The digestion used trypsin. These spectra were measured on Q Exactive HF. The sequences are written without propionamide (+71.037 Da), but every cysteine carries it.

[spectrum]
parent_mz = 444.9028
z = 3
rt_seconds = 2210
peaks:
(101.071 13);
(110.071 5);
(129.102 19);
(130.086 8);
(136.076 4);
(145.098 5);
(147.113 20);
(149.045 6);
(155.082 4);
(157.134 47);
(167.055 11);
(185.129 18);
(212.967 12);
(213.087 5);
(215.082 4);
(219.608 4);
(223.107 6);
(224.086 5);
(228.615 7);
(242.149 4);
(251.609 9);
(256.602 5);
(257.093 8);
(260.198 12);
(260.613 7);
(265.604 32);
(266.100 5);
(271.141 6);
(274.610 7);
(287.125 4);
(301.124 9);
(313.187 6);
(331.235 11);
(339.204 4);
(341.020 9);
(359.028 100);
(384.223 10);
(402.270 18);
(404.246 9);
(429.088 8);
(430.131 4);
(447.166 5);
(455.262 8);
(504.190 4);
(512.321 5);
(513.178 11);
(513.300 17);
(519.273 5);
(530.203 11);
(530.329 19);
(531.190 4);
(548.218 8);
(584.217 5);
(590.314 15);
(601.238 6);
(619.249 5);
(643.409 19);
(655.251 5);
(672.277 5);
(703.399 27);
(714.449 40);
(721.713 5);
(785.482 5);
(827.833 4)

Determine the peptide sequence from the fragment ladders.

The precursor m/z of 444.9028 at charge 3+ translates to a neutral mass of 1331.687 Da.

y series, reading in from the C-terminus, initial value water plus a proton (19.018):
y1 147.113: +128.095 = K
y2 260.198: +113.085 = L/I
y3 331.235: +71.037 = A
y4 402.270: +71.035 = A
y5 530.329: +128.059 = Q
y6 643.409: +113.080 = L/I
y7 714.449: +71.040 = A
y8 785.482: +71.033 = A
Whole peptide (MH+) minus the last y ion: 547.21 = a stretch that the mass alone does not identify

With a proton (1.007) as the starting point, the b ladder from the N-terminus reads:
b ion 447.166: +446.159 = a stretch that the mass alone does not identify
b ion 548.218: +101.052 = T
b ion 619.249: +71.031 = A

These singly charged ions give only part of the sequence: {446.159}TAALQAALK. Read L as L or I.

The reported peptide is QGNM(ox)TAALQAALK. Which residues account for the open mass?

QGNM(ox) accounts for the 446.159 gap (calc. 446.158).
The whole peptide comes to 1331.687 Da, against 1331.687 measured.

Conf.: 99%
Matched peaks:
ion	m/z
a1	101.07
y1-H2O	129.10
y1-NH3	130.09
y1	147.11
y2	260.20
int QAA	271.14
int ALQ	313.19
y3	331.24
int AALQ	384.22
y4	402.27
b4	447.17
y5-NH3	513.30
b5-H2O	530.20
y5	530.33
b5-NH3	531.19
b5	548.22
b6-H2O	601.24
b6	619.25
y6	643.41
b7-H2O	672.28
y7	714.45
y8	785.48
Probable co-eluting peptide: ALIADSGLK/2 at m/z 444.26, with b2 185.13, y4 404.25, y5 519.27, y6 590.31, y7 703.40